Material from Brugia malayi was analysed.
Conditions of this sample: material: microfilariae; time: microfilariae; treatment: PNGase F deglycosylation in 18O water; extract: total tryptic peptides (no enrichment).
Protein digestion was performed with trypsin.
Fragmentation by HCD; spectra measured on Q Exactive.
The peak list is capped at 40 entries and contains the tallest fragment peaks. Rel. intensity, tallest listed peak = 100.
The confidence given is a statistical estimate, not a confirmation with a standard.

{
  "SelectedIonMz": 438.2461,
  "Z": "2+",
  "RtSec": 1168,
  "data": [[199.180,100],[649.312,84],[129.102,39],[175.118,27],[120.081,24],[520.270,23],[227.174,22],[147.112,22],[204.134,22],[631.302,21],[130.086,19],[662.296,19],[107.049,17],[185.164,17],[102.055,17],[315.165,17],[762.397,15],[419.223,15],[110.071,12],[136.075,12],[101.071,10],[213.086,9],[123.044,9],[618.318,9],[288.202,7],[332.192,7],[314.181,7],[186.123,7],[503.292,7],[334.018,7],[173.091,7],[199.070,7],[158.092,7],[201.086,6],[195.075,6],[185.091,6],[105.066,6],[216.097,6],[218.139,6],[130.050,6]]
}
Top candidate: LIETSQGK, 0.99
Mods: none; Elemental formula: C37H66N10O14; Theoretical neutral mass: 874.4760 Da; Precursor error: +1.9 ppm; Bond coverage: 7 of 7; Protein match: Bm7154, isoform b (Bma-clp-1.2, A0A0K0JR49); Position in protein: 420-427; Taxon: Brugia malayi; Order not shown by the fragments: none
Matched peaks: imm. Q (101.071), imm. E (102.055), y_1-H2O (129.102), y_1-NH3 (130.086), y_1 (147.112), y_2-H2O (186.123), a_2 (199.180), y_2 (204.134), int SQ (216.097), b_2 (227.174), y_3-H2O (314.181), y_3-NH3 (315.165), y_3 (332.192), y_4 (419.223), y_5 (520.270), y_6-H2O (631.302), y_6 (649.312), y_7 (762.397)